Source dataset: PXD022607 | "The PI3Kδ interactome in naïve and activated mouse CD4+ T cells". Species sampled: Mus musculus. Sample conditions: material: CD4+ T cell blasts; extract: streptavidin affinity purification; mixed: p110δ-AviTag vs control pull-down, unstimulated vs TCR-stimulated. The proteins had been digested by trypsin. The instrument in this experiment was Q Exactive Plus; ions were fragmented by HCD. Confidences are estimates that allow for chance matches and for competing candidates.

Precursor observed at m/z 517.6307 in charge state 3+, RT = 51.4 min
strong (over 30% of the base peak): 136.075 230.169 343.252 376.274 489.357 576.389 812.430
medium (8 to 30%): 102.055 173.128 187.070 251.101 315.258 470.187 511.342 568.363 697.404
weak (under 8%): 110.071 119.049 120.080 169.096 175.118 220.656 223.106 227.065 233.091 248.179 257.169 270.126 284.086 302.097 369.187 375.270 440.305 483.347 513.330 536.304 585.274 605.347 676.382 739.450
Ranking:
- [+229.1629]-IPAGEDYSLK[+229.1629], probability 99%
Calculated monoisotopic mass: 1549.8758 Da | Precursor error: -3.5 ppm | Cleavages seen: 9 of 9 | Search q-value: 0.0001 | Neutral mass: 1549.870 Da | Order taken from the database: none
Peak annotations: 102.055 is immonium E, 136.075 is immonium Y, 169.096 is internal-PA, 187.070 is internal-GE, 223.106 is internal-YS-CO, 230.169 is cleaved tag, 233.091 is internal-YS-H2O, 251.101 is internal-YS, 284.086 is internal-GED-H2O, 302.097 is internal-GED, 315.258 is a1, 343.252 is b1, 376.274 is y1, 440.305 is b2, 470.187 is internal-PAGED, 483.347 is a3, 489.357 is y2, 511.342 is b3, 568.363 is b4, 576.389 is y3, 697.404 is b5, 739.450 is y4, 812.430 is b6